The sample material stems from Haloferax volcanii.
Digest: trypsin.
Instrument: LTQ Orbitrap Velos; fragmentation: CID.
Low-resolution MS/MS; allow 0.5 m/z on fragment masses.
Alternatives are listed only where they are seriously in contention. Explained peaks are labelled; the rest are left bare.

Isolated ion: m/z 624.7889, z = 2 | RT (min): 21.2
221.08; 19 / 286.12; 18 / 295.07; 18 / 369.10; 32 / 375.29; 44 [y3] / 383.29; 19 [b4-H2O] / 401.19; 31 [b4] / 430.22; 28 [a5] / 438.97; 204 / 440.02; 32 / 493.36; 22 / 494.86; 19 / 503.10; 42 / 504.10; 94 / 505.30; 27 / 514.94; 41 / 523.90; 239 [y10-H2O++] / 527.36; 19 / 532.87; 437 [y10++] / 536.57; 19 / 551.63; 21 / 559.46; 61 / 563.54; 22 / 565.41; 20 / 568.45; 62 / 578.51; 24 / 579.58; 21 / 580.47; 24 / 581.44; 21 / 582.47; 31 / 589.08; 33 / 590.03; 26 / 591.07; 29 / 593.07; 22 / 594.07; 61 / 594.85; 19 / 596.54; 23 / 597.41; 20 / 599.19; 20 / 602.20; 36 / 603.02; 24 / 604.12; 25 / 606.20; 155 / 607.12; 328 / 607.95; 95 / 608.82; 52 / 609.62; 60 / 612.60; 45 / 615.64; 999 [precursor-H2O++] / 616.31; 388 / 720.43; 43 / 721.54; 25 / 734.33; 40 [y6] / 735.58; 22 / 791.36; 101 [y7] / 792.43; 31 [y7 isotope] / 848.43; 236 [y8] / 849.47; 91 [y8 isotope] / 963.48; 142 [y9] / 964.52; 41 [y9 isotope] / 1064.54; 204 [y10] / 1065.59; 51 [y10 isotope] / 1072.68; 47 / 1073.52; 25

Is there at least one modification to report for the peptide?
No, nothing to report.

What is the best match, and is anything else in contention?
1. LATDGGDDETVR 99%

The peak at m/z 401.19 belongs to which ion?
It is b4 at m/z 401.19: the first 4 residues (LATD), charge 1+.

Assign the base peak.
The ion observed at m/z 615.64 is precursor-H2O++. It represents the whole peptide after loss of water.

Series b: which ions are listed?
b4.

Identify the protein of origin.
histidine kinase (FQA18_04710, A0A558GDD9), residues 165 to 176 (not unique: other genes encoding it, 2).